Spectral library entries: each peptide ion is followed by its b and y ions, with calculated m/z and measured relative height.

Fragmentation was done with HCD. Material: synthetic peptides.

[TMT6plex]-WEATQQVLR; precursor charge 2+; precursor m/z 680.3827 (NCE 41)
175.119=100.0 y1
288.203=11.0 y2
387.271=8.0 y3
416.250=26.0 b1
515.330=7.0 y4
545.292=39.0 b2
616.329=46.0 b3
643.389=7.0 y5
717.377=32.0 b4
744.436=6.0 y6
815.473=29.0 y7
845.435=29.0 b5
944.516=22.0 y8
973.494=25.0 b6
1072.562=4.0 b7

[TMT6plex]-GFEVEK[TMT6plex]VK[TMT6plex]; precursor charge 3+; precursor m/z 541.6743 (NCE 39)
287.192=39.0 b1
376.276=100.0 y1
416.805=51.0 y3++
434.260=14.0 b2
475.344=23.0 y2
481.326=9.0 y4++
530.860=31.0 y5++
563.303=50.0 b3
574.839=22.0 b6++
595.381=20.0 y6++
624.374=38.0 b7++
662.371=20.0 b4
668.916=14.0 y7++
791.414=26.0 b5

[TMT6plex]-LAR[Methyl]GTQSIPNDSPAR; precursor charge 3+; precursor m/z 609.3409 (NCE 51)
172.108=4.0 y3++
175.119=89.0 y1
246.156=6.0 y2
292.708=4.0 b3++
321.218=9.0 b4++
343.209=23.0 y3
343.254=42.0 b1
371.742=4.0 b5++
414.291=31.0 b2
430.241=100.0 y4
435.772=17.0 b6++
479.288=32.0 b7++
535.830=7.0 b8++
545.268=7.0 y5
641.377=2.0 b10++
659.311=10.0 y6
698.891=1.0 b11++
742.477=3.0 b5
756.363=20.0 y7
870.536=3.0 b6
957.568=6.0 b7